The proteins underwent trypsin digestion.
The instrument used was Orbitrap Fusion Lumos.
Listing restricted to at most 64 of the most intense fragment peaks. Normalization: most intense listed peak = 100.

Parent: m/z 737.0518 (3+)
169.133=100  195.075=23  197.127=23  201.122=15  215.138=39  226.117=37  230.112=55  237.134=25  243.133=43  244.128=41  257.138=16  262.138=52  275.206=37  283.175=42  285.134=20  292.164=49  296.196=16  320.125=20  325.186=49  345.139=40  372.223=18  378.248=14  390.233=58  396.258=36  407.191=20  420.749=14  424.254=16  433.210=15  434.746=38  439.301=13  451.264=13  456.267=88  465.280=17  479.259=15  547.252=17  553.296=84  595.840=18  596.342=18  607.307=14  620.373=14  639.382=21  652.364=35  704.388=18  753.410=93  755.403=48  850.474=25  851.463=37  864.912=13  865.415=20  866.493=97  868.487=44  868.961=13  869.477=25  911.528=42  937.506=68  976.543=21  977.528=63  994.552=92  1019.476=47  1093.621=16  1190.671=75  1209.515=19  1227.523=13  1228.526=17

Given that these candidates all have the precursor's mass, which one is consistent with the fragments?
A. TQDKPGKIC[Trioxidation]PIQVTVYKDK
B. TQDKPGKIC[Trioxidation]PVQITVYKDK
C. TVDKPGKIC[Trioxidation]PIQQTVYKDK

Answer: B
Matched fragment ions of the b and y series: 15 for A, 17 for B and 6 for C.

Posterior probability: 90%
Annotated peaks: 169.13 -> internal-PV-CO | 197.13 -> internal-PV | 201.12 -> internal-TV | 215.14 -> internal-IT | 230.11 -> b2 | 244.13 -> y2-H2O | 262.14 -> y2 | 283.18 -> internal-KPG | 292.16 -> internal-YK | 325.19 -> internal-PVQ | 345.14 -> b3 | 372.22 -> y3-H2O | 390.23 -> y3 | 396.26 -> internal-PGKI | 407.19 -> internal-YKD | 434.75 -> b8++ | 547.25 -> internal-PGKIC[Trioxidation] | 553.30 -> y4 | 595.84 -> y10++ | 596.34 -> y10++ isotope | 652.36 -> y5 | 753.41 -> y6 | 755.40 -> b7 | 850.47 -> b8-H2O | 851.46 -> b8-NH3 | 866.49 -> y7 | 868.49 -> b8 | 868.96 -> y15++ | 976.54 -> y8-H2O | 977.53 -> y8-NH3 | 994.55 -> y8 | 1019.48 -> b9 | 1093.62 -> y9 | 1190.67 -> y10